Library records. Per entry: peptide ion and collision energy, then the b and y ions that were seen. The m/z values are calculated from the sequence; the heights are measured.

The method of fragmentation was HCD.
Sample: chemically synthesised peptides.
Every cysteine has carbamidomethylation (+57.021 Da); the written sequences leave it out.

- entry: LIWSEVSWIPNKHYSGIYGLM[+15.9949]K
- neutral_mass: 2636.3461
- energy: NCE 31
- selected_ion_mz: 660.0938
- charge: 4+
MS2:
147.113 / 12 y1; 227.175 / 47 b2
294.148 / 11 y2; 407.232 / 3 y3
413.255 / 4 b3; 464.254 / 11 y4
500.287 / 3 b4; 508.594 / 7 y13³⁺
546.289 / 2 y14³⁺; 592.792 / 4 y10²⁺
627.317 / 13 y5; 629.329 / 4 b5
637.326 / 5 y16³⁺; 656.840 / 4 y11²⁺
670.349 / 7 y17³⁺; 671.019 / 4 b17³⁺
713.363 / 6 y18³⁺; 713.861 / 4 y12²⁺
728.398 / 2 b6; 742.373 / 12 y19³⁺
744.381 / 3 b19³⁺; 762.387 / 100 y13²⁺
797.423 / 12 y7; 804.400 / 26 y20³⁺
815.430 / 3 b7; 818.929 / 23 y14²⁺
877.457 / 3 b14²⁺; 884.455 / 14 y8
911.969 / 11 y15²⁺; 955.485 / 31 y16²⁺
1005.019 / 10 y17²⁺; 1006.025 / 9 b17²⁺
1047.518 / 8 y9; 1069.541 / 12 y18²⁺
1113.057 / 16 y19²⁺; 1184.577 / 7 y10
1523.767 / 7 y13
//

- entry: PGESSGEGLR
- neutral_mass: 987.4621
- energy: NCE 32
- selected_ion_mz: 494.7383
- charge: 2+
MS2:
155.081 / 30 b2; 175.119 / 7 y1
284.124 / 21 b3; 288.203 / 1 y2
309.664 / 1 y6²⁺; 345.224 / 12 y3
353.180 / 1 y7²⁺; 371.156 / 6 b4
458.188 / 1 b5; 474.267 / 3 y4
531.289 / 15 y5; 618.321 / 24 y6
644.252 / 1 b7; 701.274 / 1 b8
705.353 / 48 y7; 814.358 / 1 b9
834.395 / 30 y8; 891.417 / 100 y9
//

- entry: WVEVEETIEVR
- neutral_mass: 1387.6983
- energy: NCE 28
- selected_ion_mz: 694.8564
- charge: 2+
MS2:
175.119 / 8 y1; 274.187 / 9 y2
286.155 / 35 b2; 403.230 / 7 y3
415.198 / 22 b3; 514.266 / 5 b4
516.314 / 6 y4; 617.362 / 13 y5
746.404 / 22 y6; 875.447 / 44 y7
974.515 / 40 y8; 1103.558 / 100 y9
1115.526 / 3 b9; 1202.626 / 13 y10
//

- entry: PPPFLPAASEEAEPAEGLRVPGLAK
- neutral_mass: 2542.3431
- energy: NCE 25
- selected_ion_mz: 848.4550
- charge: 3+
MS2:
147.113 / 19 y1; 195.113 / 26 b2
218.150 / 14 y2; 439.234 / 9 b4
455.795 / 10 y9²⁺; 485.308 / 22 y5
552.318 / 60 b5; 604.362 / 72 y12²⁺
668.883 / 9 y13²⁺; 704.401 / 10 y14²⁺
768.923 / 5 y15²⁺; 791.445 / 14 b8
833.444 / 10 y16²⁺; 876.960 / 9 y17²⁺
878.477 / 5 b9; 910.583 / 10 y9
912.479 / 9 y18²⁺; 980.494 / 10 b19²⁺
996.523 / 100 y20²⁺; 1030.028 / 16 b20²⁺
1053.066 / 11 y21²⁺; 1136.562 / 14 b11
1163.608 / 9 b23²⁺; 1175.126 / 60 y23²⁺
1207.716 / 28 y12; 1223.652 / 12 y24²⁺
1336.642 / 23 b13
//

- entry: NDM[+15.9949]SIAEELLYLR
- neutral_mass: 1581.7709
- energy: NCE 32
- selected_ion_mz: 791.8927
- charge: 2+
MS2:
175.119 / 9 y1; 230.077 / 10 b2
288.203 / 9 y2; 377.113 / 20 b3
451.266 / 19 y3; 464.145 / 12 b4
564.350 / 12 y4; 577.229 / 2 b5
648.266 / 1 b6; 677.434 / 12 y5
777.308 / 1 b7; 806.477 / 19 y6
906.351 / 1 b8; 935.520 / 30 y7
1006.557 / 100 y8; 1019.435 / 1 b9
1119.641 / 23 y9; 1206.673 / 31 y10
1353.708 / 2 y11
//

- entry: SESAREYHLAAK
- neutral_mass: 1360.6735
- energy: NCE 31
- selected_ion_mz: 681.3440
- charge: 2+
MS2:
147.113 / 19 y1; 217.082 / 5 b2
218.150 / 27 y2; 289.187 / 40 y3
304.114 / 2 b3; 402.271 / 16 y4
480.712 / 100 b8²⁺; 531.252 / 4 b5
537.254 / 69 b9²⁺; 539.330 / 5 y5
572.773 / 98 b10²⁺; 608.291 / 44 b11²⁺
660.295 / 7 b6; 702.393 / 2 y6
823.358 / 20 b7; 831.436 / 2 y7
960.417 / 41 b8; 1073.501 / 30 b9
1144.538 / 23 b10; 1215.575 / 8 b11
//

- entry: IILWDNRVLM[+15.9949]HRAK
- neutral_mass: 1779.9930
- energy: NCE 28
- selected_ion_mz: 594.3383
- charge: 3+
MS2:
147.113 / 6 y1; 218.150 / 1 y2
227.175 / 25 b2; 340.259 / 3 b3
511.310 / 1 y4; 570.825 / 10 y9²⁺
628.338 / 12 y10²⁺; 658.345 / 2 y5
721.378 / 40 y11²⁺; 777.920 / 100 y12²⁺
834.462 / 15 y13²⁺
//

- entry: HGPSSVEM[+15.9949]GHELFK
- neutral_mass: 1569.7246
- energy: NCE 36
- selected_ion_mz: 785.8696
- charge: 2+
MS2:
147.113 / 15 y1; 195.088 / 100 b2
294.181 / 21 y2; 379.172 / 4 b4
407.265 / 10 y3; 466.204 / 4 b5
518.219 / 26 b10²⁺; 536.308 / 9 y4
565.273 / 6 b6; 582.741 / 41 b11²⁺
639.283 / 9 b12²⁺; 673.367 / 5 y5
694.315 / 9 b7; 730.388 / 13 y6
841.351 / 8 b8; 877.424 / 5 y7
898.372 / 7 b9; 1192.567 / 4 y10
1376.651 / 7 y12; 1433.673 / 4 y13
//

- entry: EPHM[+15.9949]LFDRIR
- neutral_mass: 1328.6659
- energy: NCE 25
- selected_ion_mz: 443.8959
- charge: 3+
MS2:
175.119 / 13 y1; 222.656 / 30 y3²⁺
227.103 / 4 b2; 280.169 / 5 y4²⁺
288.203 / 3 y2; 353.703 / 18 y5²⁺
364.162 / 2 b3; 410.245 / 53 y6²⁺
444.304 / 4 y3; 483.763 / 75 y7²⁺
552.293 / 100 y8²⁺; 559.331 / 1 y4
578.284 / 5 b9²⁺; 600.819 / 6 y9²⁺
//